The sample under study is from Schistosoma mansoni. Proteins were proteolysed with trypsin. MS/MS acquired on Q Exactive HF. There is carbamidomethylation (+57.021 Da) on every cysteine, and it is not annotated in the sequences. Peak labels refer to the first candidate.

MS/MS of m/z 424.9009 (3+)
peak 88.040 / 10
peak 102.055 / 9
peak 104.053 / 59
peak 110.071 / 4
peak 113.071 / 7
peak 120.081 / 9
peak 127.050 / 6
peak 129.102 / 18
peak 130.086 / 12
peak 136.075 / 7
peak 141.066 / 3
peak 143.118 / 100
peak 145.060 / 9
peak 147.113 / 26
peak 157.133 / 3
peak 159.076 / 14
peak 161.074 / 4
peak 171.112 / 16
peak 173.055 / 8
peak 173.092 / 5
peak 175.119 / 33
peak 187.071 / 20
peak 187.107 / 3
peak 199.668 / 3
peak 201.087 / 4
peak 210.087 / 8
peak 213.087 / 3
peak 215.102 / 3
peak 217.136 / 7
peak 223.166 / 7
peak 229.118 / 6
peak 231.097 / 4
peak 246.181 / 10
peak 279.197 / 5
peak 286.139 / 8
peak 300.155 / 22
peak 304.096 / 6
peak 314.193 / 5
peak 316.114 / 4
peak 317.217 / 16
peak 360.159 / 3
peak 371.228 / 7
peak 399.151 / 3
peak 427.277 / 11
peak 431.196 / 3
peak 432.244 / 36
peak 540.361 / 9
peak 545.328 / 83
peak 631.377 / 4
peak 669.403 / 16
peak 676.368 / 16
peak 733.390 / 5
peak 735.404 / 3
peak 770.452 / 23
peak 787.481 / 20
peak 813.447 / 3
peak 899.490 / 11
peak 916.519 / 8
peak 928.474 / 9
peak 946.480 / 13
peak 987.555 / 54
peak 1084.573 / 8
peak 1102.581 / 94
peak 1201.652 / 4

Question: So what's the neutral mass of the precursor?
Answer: The expression (m/z − 1.00728) × 3 evaluates to 1271.681 Da.

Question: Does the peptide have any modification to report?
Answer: No.

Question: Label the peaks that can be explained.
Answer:
175.119,y1 +R
279.197,y4^2 +LLR
787.481,y6 +TE
916.519,y7 +E
987.555,y8 +A
1102.581,y9 +D
1201.652,y10 +V
171.112,b2 +AV
286.139,b3 +D
314.193,y2-NH3
427.277,y3-NH3
540.361,y4-NH3
669.403,y5-NH3
770.452,y6-NH3
899.490,y7-NH3
1084.573,y9-H2O
143.118,a2
159.076,internal DA-CO
173.092,internal AE-CO
187.071,internal DA
187.107,internal VD-CO
201.087,internal AE
213.087,internal ET-H2O
215.102,internal VD
231.097,internal ET
316.114,internal DAE
88.040,immonium D
102.055,immonium E

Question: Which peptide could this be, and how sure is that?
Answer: AVDAETELLRR, very high
Further peaks fit a co-eluting peptide: DGMIDAVK (2+, m/z 424.71): y1 147.113, b2 173.055, y2 246.181, b3 304.096, y3 317.217, y4 432.244, y5 545.328, y6 676.368, y7 733.390